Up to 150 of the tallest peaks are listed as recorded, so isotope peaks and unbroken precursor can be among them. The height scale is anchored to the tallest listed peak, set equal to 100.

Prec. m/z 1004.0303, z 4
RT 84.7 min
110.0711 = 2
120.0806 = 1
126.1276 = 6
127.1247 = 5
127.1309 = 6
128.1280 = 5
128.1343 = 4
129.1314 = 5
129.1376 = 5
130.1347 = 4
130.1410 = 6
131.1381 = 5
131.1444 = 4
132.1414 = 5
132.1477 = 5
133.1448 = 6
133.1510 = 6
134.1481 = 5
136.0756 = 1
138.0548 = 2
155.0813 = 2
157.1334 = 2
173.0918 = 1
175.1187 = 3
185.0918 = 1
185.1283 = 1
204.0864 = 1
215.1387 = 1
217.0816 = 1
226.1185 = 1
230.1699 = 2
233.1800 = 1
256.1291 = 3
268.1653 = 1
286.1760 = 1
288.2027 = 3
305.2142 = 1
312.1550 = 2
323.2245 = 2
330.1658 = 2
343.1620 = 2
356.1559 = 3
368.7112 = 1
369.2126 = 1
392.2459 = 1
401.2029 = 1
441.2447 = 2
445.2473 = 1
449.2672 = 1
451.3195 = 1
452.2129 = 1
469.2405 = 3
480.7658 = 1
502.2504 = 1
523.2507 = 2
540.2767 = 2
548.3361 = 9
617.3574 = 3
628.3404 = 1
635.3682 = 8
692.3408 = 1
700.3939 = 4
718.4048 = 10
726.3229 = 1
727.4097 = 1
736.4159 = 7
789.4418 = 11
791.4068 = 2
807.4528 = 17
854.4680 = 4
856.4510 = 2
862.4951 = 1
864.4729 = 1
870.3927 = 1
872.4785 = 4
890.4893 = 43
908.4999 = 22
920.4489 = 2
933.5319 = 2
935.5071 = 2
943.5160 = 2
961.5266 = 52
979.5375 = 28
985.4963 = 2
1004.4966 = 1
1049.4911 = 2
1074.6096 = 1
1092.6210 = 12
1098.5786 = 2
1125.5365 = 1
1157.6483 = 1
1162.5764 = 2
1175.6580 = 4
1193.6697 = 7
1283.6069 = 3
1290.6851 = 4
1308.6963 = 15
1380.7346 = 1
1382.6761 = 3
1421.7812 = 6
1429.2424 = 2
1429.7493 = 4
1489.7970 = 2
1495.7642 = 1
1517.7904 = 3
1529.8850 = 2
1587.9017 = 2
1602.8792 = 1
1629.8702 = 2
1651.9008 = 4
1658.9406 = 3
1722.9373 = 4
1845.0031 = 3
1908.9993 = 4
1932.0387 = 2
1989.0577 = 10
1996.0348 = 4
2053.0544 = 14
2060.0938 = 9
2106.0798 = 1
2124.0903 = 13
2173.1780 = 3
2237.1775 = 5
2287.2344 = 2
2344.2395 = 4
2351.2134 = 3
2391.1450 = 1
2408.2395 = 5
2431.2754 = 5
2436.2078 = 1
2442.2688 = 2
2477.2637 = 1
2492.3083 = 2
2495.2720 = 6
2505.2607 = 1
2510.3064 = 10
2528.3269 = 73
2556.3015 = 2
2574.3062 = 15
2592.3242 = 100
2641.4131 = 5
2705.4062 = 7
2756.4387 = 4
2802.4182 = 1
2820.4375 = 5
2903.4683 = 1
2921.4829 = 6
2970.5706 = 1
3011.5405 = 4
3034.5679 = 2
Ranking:
- (tmtpro)-SGVSTATAITDIPSGNLAGSGEAGK(tmtpro)LEEVM(ox)QELR | 0.99
Modified residues: a TMTpro tag on the N-terminus, a TMTpro tag on K25 and oxidation on M30
Precursor error: +0.0 ppm
Bond coverage: 29 of 33
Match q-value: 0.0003
Taxon: Rattus norvegicus
Residues the ladder does not order: G21-E22, G24-K25, M30-E32
Fragment ions: {"175.1187": "y1", "288.2027": "y2", "692.3408": "y5", "791.4068": "y6", "920.4489": "y7", "1049.4911": "y8", "1162.5764": "y9", "1651.9008": "y11", "1722.9373": "y12", "1908.9993": "y14", "1996.0348": "y15", "2053.0544": "y16", "2124.0903": "y17", "2237.1775": "y18", "2351.2134": "y19", "2408.2395": "y20", "2495.2720": "y21", "2592.3242": "y22", "2705.4062": "y23", "2820.4375": "y24", "2921.4829": "y25", "3034.5679": "y26", "1517.7904": "y26²⁺", "392.2459": "b1", "449.2672": "b2", "548.3361": "b3", "635.3682": "b4", "736.4159": "b5", "807.4528": "b6", "908.4999": "b7", "979.5375": "b8", "1092.6210": "b9", "1193.6697": "b10", "1308.6963": "b11", "1421.7812": "b12", "628.3404": "y5-CH4SO", "727.4097": "y6-CH4SO", "856.4510": "y7-CH4SO", "452.2129": "y7-NH3²⁺", "985.4963": "y8-CH4SO", "1098.5786": "y9-CH4SO", "1587.9017": "y11-CH4SO", "1658.9406": "y12-CH4SO", "1845.0031": "y14-CH4SO", "1932.0387": "y15-CH4SO", "1989.0577": "y16-CH4SO", "2060.0938": "y17-CH4SO", "2106.0798": "y17-H2O", "2173.1780": "y18-CH4SO", "2287.2344": "y19-CH4SO", "2344.2395": "y20-CH4SO", "2431.2754": "y21-CH4SO", "2477.2637": "y21-H2O", "2528.3269": "y22-CH4SO", "2574.3062": "y22-H2O", "2641.4131": "y23-CH4SO", "2756.4387": "y24-CH4SO", "2802.4182": "y24-H2O", "2903.4683": "y25-H2O", "2970.5706": "y26-CH4SO", "617.3574": "b4-H2O", "718.4048": "b5-H2O", "789.4418": "b6-H2O", "890.4893": "b7-H2O", "961.5266": "b8-H2O", "1074.6096": "b9-H2O", "1175.6580": "b10-H2O", "1290.6851": "b11-H2O", "155.0813": "internal-TA-H2O", "157.1334": "internal-AI-CO", "173.0918": "internal-TA", "185.0918": "internal-PS", "185.1283": "internal-AI", "215.1387": "internal-IT", "217.0816": "internal-TD", "268.1653": "internal-TAI-H2O", "286.1760": "internal-TAI", "312.1550": "internal-ITD-H2O", "330.1658": "internal-ITD", "356.1559": "internal-PSGN", "401.2029": "internal-AITD", "469.2405": "internal-PSGNL", "540.2767": "internal-PSGNLA", "305.2142": "intact tag", "126.1276": "reporter", "127.1247": "reporter", "127.1309": "reporter", "128.1280": "reporter", "128.1343": "reporter", "129.1314": "reporter", "129.1376": "reporter", "130.1347": "reporter", "130.1410": "reporter", "131.1381": "reporter", "131.1444": "reporter", "132.1414": "reporter", "132.1477": "reporter", "133.1448": "reporter", "133.1510": "reporter", "134.1481": "reporter"}

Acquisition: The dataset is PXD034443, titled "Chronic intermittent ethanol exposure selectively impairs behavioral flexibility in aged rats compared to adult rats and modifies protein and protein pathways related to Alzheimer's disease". The biological material was derived from Rattus norvegicus. Sample details: material: hippocampus; time: young adult (8 weeks old at start); tmt mix: ethanol gavage and water gavage rats; fraction: 20. Proteolysis was carried out with trypsin. The data come from Q Exactive HF.